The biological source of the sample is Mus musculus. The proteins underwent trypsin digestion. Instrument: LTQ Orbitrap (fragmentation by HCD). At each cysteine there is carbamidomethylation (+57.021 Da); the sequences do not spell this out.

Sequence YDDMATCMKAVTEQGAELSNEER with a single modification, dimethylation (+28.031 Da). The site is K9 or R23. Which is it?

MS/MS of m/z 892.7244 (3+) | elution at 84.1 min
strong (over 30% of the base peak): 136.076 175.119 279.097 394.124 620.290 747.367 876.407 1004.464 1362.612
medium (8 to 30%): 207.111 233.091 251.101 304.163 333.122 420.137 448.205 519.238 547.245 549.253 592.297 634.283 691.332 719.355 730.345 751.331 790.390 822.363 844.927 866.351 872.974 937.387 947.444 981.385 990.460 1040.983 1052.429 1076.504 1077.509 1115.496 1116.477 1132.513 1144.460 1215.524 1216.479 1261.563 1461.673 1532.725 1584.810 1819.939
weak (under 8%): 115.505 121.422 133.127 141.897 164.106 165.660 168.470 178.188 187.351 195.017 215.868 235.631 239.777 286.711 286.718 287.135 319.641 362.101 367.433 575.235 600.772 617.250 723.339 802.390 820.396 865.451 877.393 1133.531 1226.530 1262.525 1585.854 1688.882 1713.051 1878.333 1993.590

Looking at y6 at 747.367, y9 at 1004.464 and y12 at 1362.612, the match is with K9, not with R23. The modification is located at K9, i.e. YDDMATCMK[Dimethyl]AVTEQGAELSNEER.

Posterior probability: 0.90
Fragment ions: imm(Y) at 136.076, b3 at 394.124, y9 at 1004.464, y12 at 1362.612, y6 at 747.367, b2 at 279.097, y1 at 175.119, y7 at 876.407, y2 at 304.163, y5 at 634.283, y14 at 1532.725, y8 at 947.444, int(TCMK[Dimethyl]) at 549.253, y10-17 at 1115.496, y11 at 1261.563, y10 at 1132.513, a2 at 251.101, y18^2+ at 1040.983, b9 at 1144.460, y13 at 1461.673, int(CMK[Dimethyl]A) at 519.238, int(CMK[Dimethyl]) at 448.205, y19^2+ at 1076.504, y4 at 547.245, y15^2+ at 844.927, y6-17 at 730.345, y17^2+ at 990.460, int(ATC) at 333.122, y2-17 at 287.135, int(DDM) at 362.101, y5-17 at 617.250